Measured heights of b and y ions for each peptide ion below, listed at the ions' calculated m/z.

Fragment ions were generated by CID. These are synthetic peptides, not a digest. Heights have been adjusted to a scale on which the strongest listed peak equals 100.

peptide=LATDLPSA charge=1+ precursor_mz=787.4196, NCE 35
• 274.140  22 (y3)
• 387.224  6 (y4)
• 401.203  15 (b4)
• 514.287  100 (b5)
• 603.298  4 (y6)
• 611.340  6 (b6)
• 698.372  10 (b7)

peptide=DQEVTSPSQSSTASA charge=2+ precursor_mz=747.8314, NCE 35
• 244.093  3 (b2)
• 349.172  2 (y4)
• 373.135  11 (b3)
• 436.204  3 (y5)
• 472.204  25 (b4)
• 523.236  8 (y6)
• 573.251  38 (b5)
• 651.294  16 (y7)
• 660.284  45 (b6)
• 738.326  30 (y8)
• 835.379  100 (y9)
• 844.368  2 (b8)
• 922.411  66 (y10)
• 972.427  14 (b9)
• 1023.459  44 (y11)
• 1059.459  5 (b10)
• 1122.527  7 (y12)
• 1146.491  4 (b11)
• 1247.539  3 (b12)
• 1251.570  1 (y13)
• 1318.576  12 (b13)

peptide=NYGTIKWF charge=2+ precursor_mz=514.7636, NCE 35
• 166.086  42 (y1)
• 278.114  55 (b2)
• 335.135  19 (b3)
• 352.166  19 (y2)
• 376.211  3 (y6²⁺)
• 432.224  77 (b7²⁺)
• 436.183  26 (b4)
• 457.742  13 (y7²⁺)
• 480.261  19 (y3)
• 549.267  6 (b5)
• 593.345  23 (y4)
• 677.362  23 (b6)
• 694.392  19 (y5)
• 751.414  100 (y6)
• 863.441  55 (b7)

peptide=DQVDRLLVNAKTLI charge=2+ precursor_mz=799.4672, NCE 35
• 244.093  2 (b2)
• 343.161  4 (b3)
• 420.732  1 (b7²⁺)
• 458.188  4 (b4)
• 470.267  1 (b8²⁺)
• 527.288  3 (b9²⁺)
• 545.366  5 (y5)
• 562.807  2 (b10²⁺)
• 570.877  11 (y10²⁺)
• 614.289  8 (b5)
• 626.854  3 (b11²⁺)
• 628.390  3 (y11²⁺)
• 659.409  14 (y6)
• 677.378  3 (b12²⁺)
• 677.924  3 (y12²⁺)
• 727.373  26 (b6)
• 733.920  16 (b13²⁺)
• 741.954  49 (y13²⁺)
• 758.477  19 (y7)
• 840.457  66 (b7)
• 871.561  5 (y8)
• 939.526  100 (b8)
• 984.645  1 (y9)
• 1053.569  51 (b9)
• 1140.746  7 (y10)
• 1252.701  1 (b11)

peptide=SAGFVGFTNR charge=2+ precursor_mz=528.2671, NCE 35
• 159.076  2 (b2)
• 216.098  5 (b3)
• 289.162  4 (y2)
• 347.188  4 (y6²⁺)
• 363.166  18 (b4)
• 390.210  12 (y3)
• 420.722  4 (y7²⁺)
• 449.233  13 (y8²⁺)
• 462.235  68 (b5)
• 484.751  9 (y9²⁺)
• 519.256  27 (b6)
• 537.278  11 (y4)
• 594.299  100 (y5)
• 666.325  6 (b7)
• 693.368  64 (y6)
• 767.372  2 (b8)
• 840.436  5 (y7)
• 897.458  15 (y8)